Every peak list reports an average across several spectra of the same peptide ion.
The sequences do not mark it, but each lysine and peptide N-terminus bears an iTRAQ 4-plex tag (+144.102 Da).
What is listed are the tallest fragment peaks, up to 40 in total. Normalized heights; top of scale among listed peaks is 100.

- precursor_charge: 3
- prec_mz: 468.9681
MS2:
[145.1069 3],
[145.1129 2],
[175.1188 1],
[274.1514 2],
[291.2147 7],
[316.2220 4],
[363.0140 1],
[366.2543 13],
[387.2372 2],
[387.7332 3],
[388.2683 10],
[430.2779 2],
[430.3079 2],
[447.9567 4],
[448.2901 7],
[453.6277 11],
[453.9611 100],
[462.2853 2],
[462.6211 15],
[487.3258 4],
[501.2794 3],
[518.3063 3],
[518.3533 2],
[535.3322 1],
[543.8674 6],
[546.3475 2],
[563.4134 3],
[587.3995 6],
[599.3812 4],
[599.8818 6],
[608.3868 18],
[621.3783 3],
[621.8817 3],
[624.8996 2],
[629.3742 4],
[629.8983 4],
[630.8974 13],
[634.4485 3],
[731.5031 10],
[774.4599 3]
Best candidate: KEVEIAKR
Assignment confidence: 90%
Modified residues: only the fixed ones | Elemental formula: C54[13C]9H113N16[15N]3O16 | Bond coverage: 4 of 7 | Order not shown by the fragments: K1-E2, V3-E4, A6-K7
Peak identities: y1 (175.12), y3 (518.35), y4^2 (316.22), y6^2 (430.28), b2 (546.35), b4 (774.46), b4^2 (387.73), whole tag (145.11)

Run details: The biological material was derived from Plasmodium falciparum. Fragmented by HCD.